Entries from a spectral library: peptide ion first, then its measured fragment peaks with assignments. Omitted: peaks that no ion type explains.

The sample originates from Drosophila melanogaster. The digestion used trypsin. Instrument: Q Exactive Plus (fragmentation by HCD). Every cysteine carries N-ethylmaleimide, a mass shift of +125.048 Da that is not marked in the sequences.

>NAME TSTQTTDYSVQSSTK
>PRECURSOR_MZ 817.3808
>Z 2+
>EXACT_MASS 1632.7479
129.102 10% [y1-H2O]
161.092 13% [a2]
171.076 11% [b2-H2O]
189.087 27% [b2]
202.118 10% [TQ-CO internal]
230.114 40% [TQ internal]
272.124 19% [b3-H2O]
335.192 20% [y3]
400.182 11% [b4-H2O]
418.191 15% [b4]
422.225 29% [y4]
501.233 17% [b5-H2O]
519.241 13% [b5]
550.283 34% [y5]
649.350 14% [y6]
663.810 16% [y12-H2O 2+]
714.337 39% [y13-H2O 2+]
736.386 56% [y7]
808.372 20% [p-H2O 2+]
899.446 34% [y8]
1014.473 51% [y9]
1115.519 83% [y10]
1216.568 100% [y11]
1344.628 10% [y12]
$$$$
Estimated confidence: confident, 99%

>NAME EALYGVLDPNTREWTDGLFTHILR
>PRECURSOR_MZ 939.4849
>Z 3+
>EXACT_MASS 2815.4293
201.087 26% [b2]
221.092 3% [YG internal]
249.160 4% [LY-CO internal]
277.155 3% [LY internal]
296.160 5% [b3-H2O]
314.171 21% [b3]
320.160 3% [YGV internal]
326.171 4% [LDP internal]
334.176 2% [LYG internal]
449.240 2% [a4]
459.224 4% [b4-H2O]
477.236 2% [b4]
506.261 2% [a5]
516.246 10% [b5-H2O]
534.257 3% [b5]
538.346 3% [y4]
605.330 4% [a6]
615.314 3% [b6-H2O]
633.325 6% [b6]
639.394 3% [y5]
786.463 5% [y6]
835.097 3% [y21 3+]
956.568 17% [y8]
969.508 4% [y16-H2O 2+]
969.998 5% [y16-NH3 2+]
978.508 100% [y16 2+]
1027.512 4% [y17-NH3 2+]
1036.021 25% [y17 2+]
1071.596 4% [y9]
1084.055 3% [y18-NH3 2+]
1092.564 43% [y18 2+]
1142.097 12% [y19 2+]
1162.106 2% [y20-NH3 2+]
1170.609 60% [y20 2+]
1252.141 30% [y21 2+]
1308.685 4% [y22 2+]
1358.722 2% [y11]
$$$$
Estimated confidence: confident, 99%

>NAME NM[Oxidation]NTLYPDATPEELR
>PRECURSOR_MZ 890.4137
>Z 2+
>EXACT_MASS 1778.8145
175.119 11% [y1]
227.103 5% [PE internal]
262.086 19% [b2]
288.204 5% [y2]
376.129 6% [b3]
459.166 10% [b4-H2O]
477.177 14% [b4]
572.250 11% [b5-H2O]
590.259 6% [b5]
643.343 13% [y5]
725.330 6% [a6]
735.316 5% [b6-H2O]
736.296 7% [b6-NH3]
744.392 5% [y6]
753.325 6% [b6]
815.426 14% [y7]
1027.506 100% [y9]
1190.569 37% [y10]
1303.658 12% [y11]
1518.740 7% [y13]
$$$$
Estimated confidence: confident, 99%

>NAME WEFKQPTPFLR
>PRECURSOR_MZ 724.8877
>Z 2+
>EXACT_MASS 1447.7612
101.071 3% [imm Q]
102.055 3% [imm E]
120.081 11% [imm F]
159.092 8% [imm W]
175.119 15% [y1]
276.171 27% [FK internal]
288.134 5% [a2]
316.129 34% [b2]
404.229 12% [FKQ internal]
420.741 3% [y7-H2O 2+]
463.198 10% [b3]
493.793 6% [y8 2+]
532.325 8% [y4]
567.327 18% [y9 2+]
574.267 2% [b4-NH3]
591.294 5% [b4]
622.844 2% [y10-H2O 2+]
631.848 4% [y10 2+]
633.374 4% [y5]
701.341 9% [b5-H2O]
702.325 4% [b5-NH3]
712.413 2% [y6-H2O]
715.884 4% [p-H2O 2+]
716.376 9% [p-NH3 2+]
716.878 9% [p-NH3 2+ M+1]
719.351 26% [b5]
730.425 100% [y6]
840.470 3% [y7-H2O]
841.456 7% [y7-NH3]
858.483 42% [y7]
986.577 13% [y8]
1133.648 14% [y9]
$$$$
Estimated confidence: confident, 99%

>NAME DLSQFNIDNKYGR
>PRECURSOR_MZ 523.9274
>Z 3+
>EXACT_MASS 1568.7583
120.081 21% [imm F]
136.076 13% [imm Y]
175.119 11% [y1]
200.139 4% [NI-CO internal]
201.124 100% [a2]
216.098 21% [SQ internal]
228.135 2% [NI internal]
229.119 17% [b2]
232.141 5% [y2]
262.119 6% [FN internal]
319.175 5% [y5 2+]
363.166 3% [SQF internal]
395.205 10% [y3]
433.231 4% [y7 2+]
481.739 2% [y8-NH3 2+]
490.254 7% [y8 2+]
563.786 28% [y9 2+]
618.809 6% [y10-H2O 2+]
619.297 11% [y10-NH3 2+]
620.314 6% [y5-NH3]
627.814 4% [y10 2+]
637.343 9% [y5]
662.327 3% [y11-H2O 2+]
662.820 5% [y11-NH3 2+]
671.332 47% [y11 2+]
752.370 16% [y6]
865.457 7% [y7]
962.474 2% [y8-NH3]
979.496 9% [y8]
1109.538 3% [y9-NH3]
1126.565 11% [y9]
$$$$
Estimated confidence: confident, 99%

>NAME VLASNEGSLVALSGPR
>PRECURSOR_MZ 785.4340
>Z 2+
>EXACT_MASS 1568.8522
159.077 3% [AS internal]
175.119 6% [y1]
185.165 59% [a2]
202.082 6% [SN internal]
213.160 74% [b2]
244.093 7% [NE internal]
272.172 7% [y2]
284.197 23% [b3]
329.194 18% [y3]
331.126 6% [SNE internal]
353.220 4% [b4-H2O]
371.229 5% [b4]
402.161 7% [ASNE internal]
416.226 31% [y4]
468.246 6% [b5-NH3]
529.310 23% [y5]
597.288 10% [b6-NH3]
600.347 66% [y6]
614.315 6% [b6]
635.332 4% [y13-NH3 2+]
670.354 6% [y14-H2O 2+]
679.357 5% [y14 2+]
699.416 44% [y7]
727.393 5% [y15-NH3 2+]
740.358 5% [b8-H2O]
741.343 4% [b8-NH3]
758.369 4% [b8]
776.437 4% [p-H2O 2+]
812.500 23% [y8]
853.446 5% [b9-H2O]
899.532 25% [y9]
956.553 100% [y10]
1085.596 39% [y11]
1199.638 33% [y12]
1268.659 3% [y13-H2O]
1269.652 4% [y13-NH3]
1286.671 52% [y13]
1339.702 4% [y14-H2O]
1340.685 7% [y14-NH3]
1357.706 44% [y14]
$$$$
Estimated confidence: confident, 99%